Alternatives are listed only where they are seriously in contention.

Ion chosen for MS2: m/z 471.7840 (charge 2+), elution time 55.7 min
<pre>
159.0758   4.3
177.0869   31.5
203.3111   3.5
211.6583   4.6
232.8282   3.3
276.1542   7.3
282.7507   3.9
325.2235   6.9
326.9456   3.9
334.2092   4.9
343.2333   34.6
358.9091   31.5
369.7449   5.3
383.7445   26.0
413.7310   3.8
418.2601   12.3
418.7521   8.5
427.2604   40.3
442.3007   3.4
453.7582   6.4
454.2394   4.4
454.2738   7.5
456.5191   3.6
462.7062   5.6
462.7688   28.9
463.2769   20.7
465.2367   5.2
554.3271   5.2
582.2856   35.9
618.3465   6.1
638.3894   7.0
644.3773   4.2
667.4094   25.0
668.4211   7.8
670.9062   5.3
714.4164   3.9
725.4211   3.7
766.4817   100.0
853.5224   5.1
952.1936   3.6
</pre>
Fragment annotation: 766.4817 = b7; 427.2604 = b8(2+); 177.0869 = y2; 383.7445 = b7(2+); 667.4094 = b6; 463.2769 = p-NH3(2+); 418.2601 = b8-H2O(2+); 418.7521 = b8-NH3(2+); 276.1542 = y3; 638.3894 = int. PVTQIV; 325.2235 = b3; 618.3465 = y6; 554.3271 = b5; 853.5224 = b8; 334.2092 = b6(2+); 159.0758 = y2-H2O
Proposed sequence: KPVTQIVSA (0.99)
Calculated mass: 941.5546 Da
Backbone bonds with an ion: 5 of 8
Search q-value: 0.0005
Precursor neutral mass: 941.553 Da
Order not fixed by the main ion series: K1-V3, T4-Q5

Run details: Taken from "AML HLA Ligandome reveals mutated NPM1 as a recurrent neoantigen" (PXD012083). The sample was sourced from Homo sapiens. The sample: material: peripheral blood mononuclear cells; clinical group: acute myeloid leukemia; extract: HLA-bound peptides (immunoprecipitation). Take into account that no protease digestion was applied to these peptides. Spectra were acquired by CID fragmentation.